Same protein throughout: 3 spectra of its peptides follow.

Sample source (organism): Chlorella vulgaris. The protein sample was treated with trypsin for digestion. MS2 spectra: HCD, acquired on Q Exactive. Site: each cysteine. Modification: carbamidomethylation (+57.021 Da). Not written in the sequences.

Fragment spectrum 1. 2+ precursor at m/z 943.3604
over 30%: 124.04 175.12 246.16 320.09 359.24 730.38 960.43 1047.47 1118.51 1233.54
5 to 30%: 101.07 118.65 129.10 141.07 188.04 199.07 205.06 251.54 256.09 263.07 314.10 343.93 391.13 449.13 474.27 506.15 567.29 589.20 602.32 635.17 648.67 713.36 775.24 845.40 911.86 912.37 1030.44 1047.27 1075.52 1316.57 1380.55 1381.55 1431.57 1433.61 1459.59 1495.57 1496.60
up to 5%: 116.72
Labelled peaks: 175.12 (y(1)), 246.16 (y(2)), 359.24 (y(3)), 474.27 (y(4)), 602.32 (y(5)), 730.38 (y(6)), 845.40 (y(7)), 960.43 (y(8)), 1047.47 (y(9)), 1118.51 (y(10)), 1233.54 (y(11)), 1380.55 (y(12)), 1495.57 (y(13)), 205.06 (b(2)), 320.09 (b(3)), 391.13 (b(4)), 506.15 (b(5)), 713.36 (y(6)-NH3), 1030.44 (y(9)-NH3), 1316.57 (y(12)-CH4SO), 141.07 (b(2)-CH4SO), 256.09 (b(3)-CH4SO), 589.20 (b(6)-CH4SO), 635.17 (b(6)-H2O), 263.07 (M(+15.99)D internal), 449.13 (M(+15.99)DAD internal), 101.07 (imm. Q), 1381.55 (y(12) isotope)
First choice: GM(+15.99)DADM(+15.99)DASDDQQDIAR
Confidence: near certain

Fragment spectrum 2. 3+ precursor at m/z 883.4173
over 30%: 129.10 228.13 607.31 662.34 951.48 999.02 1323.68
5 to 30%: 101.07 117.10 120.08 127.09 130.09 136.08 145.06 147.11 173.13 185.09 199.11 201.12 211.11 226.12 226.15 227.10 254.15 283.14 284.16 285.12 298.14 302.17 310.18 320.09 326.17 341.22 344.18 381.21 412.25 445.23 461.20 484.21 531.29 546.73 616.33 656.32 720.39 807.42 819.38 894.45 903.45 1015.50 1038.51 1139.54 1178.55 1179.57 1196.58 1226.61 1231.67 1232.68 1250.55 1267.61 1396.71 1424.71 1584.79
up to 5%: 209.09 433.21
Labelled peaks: 147.11 (y(1)), 310.18 (y(2)), 381.21 (y(3)), 607.31 (y(5)), 720.39 (y(6)), 807.42 (y(7)), 894.45 (y(8)), 951.48 (y(9)), 1038.51 (y(10)), 1139.54 (y(11)), 1196.58 (y(12)), 1267.61 (y(13)), 228.13 (b(2)), 341.22 (b(3)), 412.25 (b(4)), 656.32 (b(6)), 819.38 (b(7)), 129.10 (y(1)-H2O), 130.09 (y(1)-NH3), 1178.55 (y(12)-H2O), 211.11 (b(2)-NH3), 145.06 (SG internal), 173.13 (SL-CO internal), 199.11 (PE-CO internal), 201.12 (SL internal), 209.09 (PE-H2O internal), 227.10 (PE internal), 298.14 (PEA internal), 461.20 (PEAY internal), 101.07 (imm. Q), 136.08 (imm. Y)
First choice: VQLADEYM(+15.99)SGASLAGTSGSSLPEAYK
Confidence: near certain

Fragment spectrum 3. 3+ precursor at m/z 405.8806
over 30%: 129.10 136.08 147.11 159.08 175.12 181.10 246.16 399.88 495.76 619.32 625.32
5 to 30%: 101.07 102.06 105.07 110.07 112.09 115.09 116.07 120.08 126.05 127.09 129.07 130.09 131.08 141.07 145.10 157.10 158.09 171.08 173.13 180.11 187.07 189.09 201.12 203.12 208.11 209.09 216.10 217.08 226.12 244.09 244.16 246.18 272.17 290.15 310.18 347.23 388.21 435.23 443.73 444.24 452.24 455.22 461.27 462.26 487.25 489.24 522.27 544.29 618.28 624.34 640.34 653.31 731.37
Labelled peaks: 175.12 (y(1)), 435.23 (y(3)), 522.27 (y(4)), 619.32 (y(5)), 388.21 (y(6)++), 452.24 (y(7)++), 495.76 (y(8)++), 544.29 (y(9)++), 226.12 (b(2)), 158.09 (y(1)-NH3), 443.73 (y(7)-NH3++), 487.25 (y(8)-NH3++), 208.11 (b(2)-H2O), 209.09 (b(2)-NH3), 290.15 (b(5)-H2O++), 101.07 (a(1)), 399.88 (parent-H2O+++), 112.09 (imm. R-NH3), 136.08 (imm. Y)
First choice: QPSQRPSPYR
Confidence: near certain

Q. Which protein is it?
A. Ribulose bisphosphate carboxylase/oxygenase activase, chloroplastic (D9Q98_010593, A0A9D4TQR6).

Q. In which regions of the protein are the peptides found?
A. QPSQRPSPYR (653-662), GMDADMDASDDQQDIAR (741-757), VQLADEYMSGASLAGTSGSSLPEAYK (1080-1105).

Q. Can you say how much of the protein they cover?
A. Of the 1118 residues in the protein, the peptides cover 53, or 5%.